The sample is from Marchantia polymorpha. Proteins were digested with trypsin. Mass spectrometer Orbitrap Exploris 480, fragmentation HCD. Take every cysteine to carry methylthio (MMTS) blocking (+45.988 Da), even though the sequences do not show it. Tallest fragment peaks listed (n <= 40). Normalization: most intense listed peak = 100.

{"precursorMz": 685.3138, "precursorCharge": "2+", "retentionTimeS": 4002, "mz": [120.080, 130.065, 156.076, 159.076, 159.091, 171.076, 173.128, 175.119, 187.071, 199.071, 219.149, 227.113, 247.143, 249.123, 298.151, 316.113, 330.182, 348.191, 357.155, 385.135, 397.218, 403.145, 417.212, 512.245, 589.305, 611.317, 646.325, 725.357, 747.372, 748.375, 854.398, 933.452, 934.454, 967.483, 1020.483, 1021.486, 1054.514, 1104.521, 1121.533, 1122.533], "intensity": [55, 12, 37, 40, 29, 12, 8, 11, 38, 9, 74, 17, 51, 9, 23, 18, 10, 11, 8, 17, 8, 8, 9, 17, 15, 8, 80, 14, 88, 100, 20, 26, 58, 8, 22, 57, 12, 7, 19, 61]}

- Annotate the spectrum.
  156.076 → y1 +H
227.113 → y2 +A
298.151 → y3 +A
397.218 → y4 +V
512.245 → y5 +D
611.317 → y6 +V
725.357 → y7 +N
854.398 → y8 +E
967.483 → y9 +L
1054.514 → y10 +S
187.071 → b2 +DA
316.113 → b3 +E
403.145 → b4 +S
385.135 → b4-H2O
159.076 → a2

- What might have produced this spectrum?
  DAESLENVDVAAH
Confidence in the match: 99%

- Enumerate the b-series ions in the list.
  b2, b3 and b4.

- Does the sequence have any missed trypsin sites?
  Count: 0.

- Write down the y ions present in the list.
  y1, y2, y3, y4, y5, y6, y7, y8, y9 and y10.

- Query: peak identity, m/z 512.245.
  It is y5 at m/z 512.245: the last 5 residues (DVAAH), charge 1+.